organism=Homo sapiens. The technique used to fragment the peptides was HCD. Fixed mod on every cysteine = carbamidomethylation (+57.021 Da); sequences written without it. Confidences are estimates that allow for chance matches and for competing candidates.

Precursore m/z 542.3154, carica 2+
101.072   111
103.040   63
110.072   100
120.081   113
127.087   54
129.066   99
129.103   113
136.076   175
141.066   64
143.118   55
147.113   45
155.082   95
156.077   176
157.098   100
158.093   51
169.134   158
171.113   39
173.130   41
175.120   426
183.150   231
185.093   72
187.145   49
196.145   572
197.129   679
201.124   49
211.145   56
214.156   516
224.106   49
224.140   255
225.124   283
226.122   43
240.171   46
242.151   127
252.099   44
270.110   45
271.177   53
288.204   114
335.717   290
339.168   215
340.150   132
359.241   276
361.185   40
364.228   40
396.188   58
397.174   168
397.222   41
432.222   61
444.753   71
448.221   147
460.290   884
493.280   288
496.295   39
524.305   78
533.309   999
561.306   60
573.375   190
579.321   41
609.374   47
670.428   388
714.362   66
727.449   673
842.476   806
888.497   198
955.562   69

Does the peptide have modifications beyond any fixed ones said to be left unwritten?
No, none.

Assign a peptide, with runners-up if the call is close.
QLDGPITALR [0.99]

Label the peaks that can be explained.
175.120 y1
288.204 y2
359.241 y3
460.290 y4
573.375 y5
670.428 y6
335.717 y6^2+
727.449 y7
364.228 y7^2+
842.476 y8
955.562 y9
242.151 b2
158.093 y1-NH3
271.177 y2-NH3
224.140 b2-H2O
225.124 b2-NH3
339.168 b3-H2O
340.150 b3-NH3
396.188 b4-H2O
397.174 b4-NH3
101.072 a1
214.156 a2
533.309 prec-H2O^2+
127.087 internal-GP-CO
155.082 internal-GP
183.150 internal-PI-CO
211.145 internal-PI
270.110 internal-DGP